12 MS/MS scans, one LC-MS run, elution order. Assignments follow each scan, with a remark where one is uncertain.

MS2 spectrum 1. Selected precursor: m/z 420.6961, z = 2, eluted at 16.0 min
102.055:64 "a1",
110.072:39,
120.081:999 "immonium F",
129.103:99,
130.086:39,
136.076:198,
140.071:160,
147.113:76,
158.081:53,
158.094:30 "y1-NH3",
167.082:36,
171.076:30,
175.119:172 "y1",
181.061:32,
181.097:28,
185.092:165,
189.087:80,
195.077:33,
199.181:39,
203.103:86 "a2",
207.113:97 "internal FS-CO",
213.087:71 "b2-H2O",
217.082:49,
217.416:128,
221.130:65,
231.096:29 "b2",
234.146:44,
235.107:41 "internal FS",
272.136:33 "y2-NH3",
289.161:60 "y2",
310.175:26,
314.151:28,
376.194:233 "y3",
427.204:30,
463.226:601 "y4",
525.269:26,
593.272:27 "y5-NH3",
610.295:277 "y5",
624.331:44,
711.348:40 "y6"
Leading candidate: ETFSSNR
Match probability: 0.98
Competing matches: nothing close
PTMs: none; Elemental formula: C34H53N11O14; Measured neutral mass: 839.378 Da

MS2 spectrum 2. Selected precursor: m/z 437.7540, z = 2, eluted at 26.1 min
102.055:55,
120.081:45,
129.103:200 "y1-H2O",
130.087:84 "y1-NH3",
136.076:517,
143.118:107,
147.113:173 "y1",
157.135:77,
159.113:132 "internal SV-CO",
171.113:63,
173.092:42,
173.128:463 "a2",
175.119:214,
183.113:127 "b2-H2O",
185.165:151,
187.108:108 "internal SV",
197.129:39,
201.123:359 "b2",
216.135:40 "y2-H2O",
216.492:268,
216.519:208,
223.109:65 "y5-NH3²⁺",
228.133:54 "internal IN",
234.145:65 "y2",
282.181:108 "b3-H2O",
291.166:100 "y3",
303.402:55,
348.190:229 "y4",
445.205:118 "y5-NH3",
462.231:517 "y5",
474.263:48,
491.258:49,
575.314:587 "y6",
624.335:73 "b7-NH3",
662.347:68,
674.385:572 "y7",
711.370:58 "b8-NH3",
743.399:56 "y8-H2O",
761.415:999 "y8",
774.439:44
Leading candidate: ISVINGGSK
Match probability: 0.99
Competing matches: nothing close
PTMs: none; Elemental formula: C37H67N11O13; Measured neutral mass: 873.493 Da

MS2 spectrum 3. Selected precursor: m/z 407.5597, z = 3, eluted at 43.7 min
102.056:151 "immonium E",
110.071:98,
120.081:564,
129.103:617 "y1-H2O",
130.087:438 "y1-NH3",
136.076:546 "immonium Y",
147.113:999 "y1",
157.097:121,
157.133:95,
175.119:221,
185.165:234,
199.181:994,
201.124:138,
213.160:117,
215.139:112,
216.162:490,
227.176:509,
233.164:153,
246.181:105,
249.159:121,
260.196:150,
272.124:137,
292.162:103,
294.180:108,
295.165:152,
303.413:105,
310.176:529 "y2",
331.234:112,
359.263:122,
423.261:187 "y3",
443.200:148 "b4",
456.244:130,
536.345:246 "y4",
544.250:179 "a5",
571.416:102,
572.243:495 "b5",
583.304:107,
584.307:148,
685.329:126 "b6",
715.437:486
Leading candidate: GRDNELLIYK
Match probability: 0.98
Competing matches: nothing close
PTMs: none; Elemental formula: C54H89N15O17; Measured neutral mass: 1219.657 Da

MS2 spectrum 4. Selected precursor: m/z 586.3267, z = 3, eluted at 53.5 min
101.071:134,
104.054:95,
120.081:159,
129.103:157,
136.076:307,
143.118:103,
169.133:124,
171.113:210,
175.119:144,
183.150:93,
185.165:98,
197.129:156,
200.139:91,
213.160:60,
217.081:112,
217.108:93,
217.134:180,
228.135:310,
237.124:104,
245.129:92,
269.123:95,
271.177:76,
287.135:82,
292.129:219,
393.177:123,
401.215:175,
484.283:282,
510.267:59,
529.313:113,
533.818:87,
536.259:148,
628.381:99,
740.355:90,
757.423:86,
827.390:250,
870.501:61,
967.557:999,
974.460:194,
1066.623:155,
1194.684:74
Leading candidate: unknown
Measured neutral mass: 1755.958 Da

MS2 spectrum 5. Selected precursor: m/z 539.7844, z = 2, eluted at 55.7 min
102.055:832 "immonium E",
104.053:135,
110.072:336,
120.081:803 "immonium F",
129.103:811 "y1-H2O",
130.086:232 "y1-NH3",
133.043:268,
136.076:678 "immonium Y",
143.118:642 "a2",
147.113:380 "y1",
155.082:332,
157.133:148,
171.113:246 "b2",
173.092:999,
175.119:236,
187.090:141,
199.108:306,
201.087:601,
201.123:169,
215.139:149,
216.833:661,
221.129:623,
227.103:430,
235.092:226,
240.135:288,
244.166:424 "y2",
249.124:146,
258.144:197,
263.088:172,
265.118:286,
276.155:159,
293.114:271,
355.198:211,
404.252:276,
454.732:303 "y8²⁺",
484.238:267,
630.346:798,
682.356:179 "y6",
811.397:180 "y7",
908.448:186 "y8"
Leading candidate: GLPEGFAYPK
Match probability: 0.85
Competing matches: nothing close
PTMs: none; Elemental formula: C52H75N11O14; Measured neutral mass: 1077.554 Da

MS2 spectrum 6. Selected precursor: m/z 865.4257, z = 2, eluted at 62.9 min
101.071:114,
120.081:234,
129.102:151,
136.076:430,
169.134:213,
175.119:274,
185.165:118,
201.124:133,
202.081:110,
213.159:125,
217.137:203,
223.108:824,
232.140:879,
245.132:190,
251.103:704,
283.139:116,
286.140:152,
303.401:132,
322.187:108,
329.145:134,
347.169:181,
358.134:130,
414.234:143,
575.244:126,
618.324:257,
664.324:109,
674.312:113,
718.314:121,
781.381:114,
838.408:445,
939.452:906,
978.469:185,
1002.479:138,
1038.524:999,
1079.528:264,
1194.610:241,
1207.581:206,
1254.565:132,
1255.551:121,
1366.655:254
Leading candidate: unidentified
Measured neutral mass: 1728.837 Da

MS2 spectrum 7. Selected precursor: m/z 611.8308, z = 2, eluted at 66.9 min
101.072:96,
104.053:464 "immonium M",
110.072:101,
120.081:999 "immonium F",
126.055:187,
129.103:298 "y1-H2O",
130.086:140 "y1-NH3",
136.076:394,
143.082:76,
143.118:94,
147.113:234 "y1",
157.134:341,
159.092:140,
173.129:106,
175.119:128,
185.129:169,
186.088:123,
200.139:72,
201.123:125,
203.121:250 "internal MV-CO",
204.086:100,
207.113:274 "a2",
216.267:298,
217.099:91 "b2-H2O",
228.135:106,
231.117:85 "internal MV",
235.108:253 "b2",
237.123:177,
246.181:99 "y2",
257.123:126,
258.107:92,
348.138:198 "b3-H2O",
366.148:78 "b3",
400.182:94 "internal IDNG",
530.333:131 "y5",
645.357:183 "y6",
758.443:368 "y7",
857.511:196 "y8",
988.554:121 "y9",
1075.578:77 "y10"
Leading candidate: FSMVIDNGIVK
Match probability: 0.99
Competing matches: nothing close
PTMs: none; Elemental formula: C55H91N13O16S; Measured neutral mass: 1221.647 Da

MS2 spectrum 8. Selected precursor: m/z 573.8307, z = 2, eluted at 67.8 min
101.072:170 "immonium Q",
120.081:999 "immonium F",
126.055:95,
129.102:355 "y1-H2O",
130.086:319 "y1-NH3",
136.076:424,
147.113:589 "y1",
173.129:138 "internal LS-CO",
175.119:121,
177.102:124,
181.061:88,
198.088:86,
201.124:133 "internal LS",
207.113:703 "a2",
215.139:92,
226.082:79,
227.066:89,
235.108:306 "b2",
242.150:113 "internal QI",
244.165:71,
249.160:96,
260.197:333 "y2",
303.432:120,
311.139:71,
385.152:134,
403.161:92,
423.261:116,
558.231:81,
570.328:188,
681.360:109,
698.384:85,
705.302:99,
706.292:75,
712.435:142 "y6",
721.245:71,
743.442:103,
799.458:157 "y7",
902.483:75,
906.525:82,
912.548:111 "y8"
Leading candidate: SFLSPNQILK
Match probability: 0.85
Competing matches: nothing close
PTMs: none; Elemental formula: C53H87N13O15; Measured neutral mass: 1145.647 Da

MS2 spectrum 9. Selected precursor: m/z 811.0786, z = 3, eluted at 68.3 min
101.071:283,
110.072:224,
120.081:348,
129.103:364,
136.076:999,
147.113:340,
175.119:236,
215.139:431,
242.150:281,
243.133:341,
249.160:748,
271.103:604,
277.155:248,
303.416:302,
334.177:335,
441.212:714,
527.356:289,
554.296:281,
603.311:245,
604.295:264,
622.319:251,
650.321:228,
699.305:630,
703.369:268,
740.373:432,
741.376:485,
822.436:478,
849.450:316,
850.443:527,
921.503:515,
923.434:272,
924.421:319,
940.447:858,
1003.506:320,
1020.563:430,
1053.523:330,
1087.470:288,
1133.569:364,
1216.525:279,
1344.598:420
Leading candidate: unidentified
Measured neutral mass: 2430.214 Da

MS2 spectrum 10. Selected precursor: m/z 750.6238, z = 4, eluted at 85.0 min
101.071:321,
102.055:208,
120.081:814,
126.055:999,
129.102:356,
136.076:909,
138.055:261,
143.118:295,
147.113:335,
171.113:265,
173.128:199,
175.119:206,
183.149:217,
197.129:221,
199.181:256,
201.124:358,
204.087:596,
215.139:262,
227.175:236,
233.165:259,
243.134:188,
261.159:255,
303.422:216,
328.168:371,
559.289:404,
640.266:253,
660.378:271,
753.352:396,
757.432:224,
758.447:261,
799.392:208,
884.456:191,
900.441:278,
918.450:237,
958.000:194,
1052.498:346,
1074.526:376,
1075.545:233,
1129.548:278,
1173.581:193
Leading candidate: no confident match
Measured neutral mass: 2998.466 Da

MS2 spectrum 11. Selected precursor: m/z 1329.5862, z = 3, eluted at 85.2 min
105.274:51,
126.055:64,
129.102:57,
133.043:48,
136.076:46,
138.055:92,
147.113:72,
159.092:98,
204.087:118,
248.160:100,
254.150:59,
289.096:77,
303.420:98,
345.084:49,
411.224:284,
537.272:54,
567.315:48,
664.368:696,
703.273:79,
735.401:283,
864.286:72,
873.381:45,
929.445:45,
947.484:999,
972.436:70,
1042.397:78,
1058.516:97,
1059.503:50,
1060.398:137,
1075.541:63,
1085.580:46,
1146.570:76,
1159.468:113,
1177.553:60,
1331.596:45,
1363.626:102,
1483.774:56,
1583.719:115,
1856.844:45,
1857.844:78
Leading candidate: not identified
Measured neutral mass: 3985.737 Da
A peptide near this m/z would explain some peaks: DSC[+57.0215]QGDSGGPVVC[+57.0215]NGELQGIVSWGYGC[+57.0215]AQPDAPGVYTK, 3+, precursor 1329.26. Ions: y1 147.113, y2 248.160, y3 411.224, y5 567.315, y6 664.368, y7 735.401, y9 947.484, b11 1060.398, y10 1075.541, b12 1159.468, y13 1363.626, y15 1583.719

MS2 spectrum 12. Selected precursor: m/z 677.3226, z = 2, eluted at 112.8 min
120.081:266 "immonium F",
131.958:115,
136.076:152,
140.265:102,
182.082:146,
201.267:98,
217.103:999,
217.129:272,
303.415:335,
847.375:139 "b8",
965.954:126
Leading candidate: TPVGC[+57.0215]NAFAFNR
Match probability: 0.35
Competing matches: nothing close
Measured neutral mass: 1352.631 Da

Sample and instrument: Species in the dataset: Homo sapiens and Mus musculus. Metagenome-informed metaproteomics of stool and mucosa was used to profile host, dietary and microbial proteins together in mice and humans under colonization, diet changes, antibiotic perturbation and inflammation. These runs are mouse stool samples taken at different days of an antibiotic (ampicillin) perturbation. The proteins were cleaved with trypsin. Fragmentation type: HCD.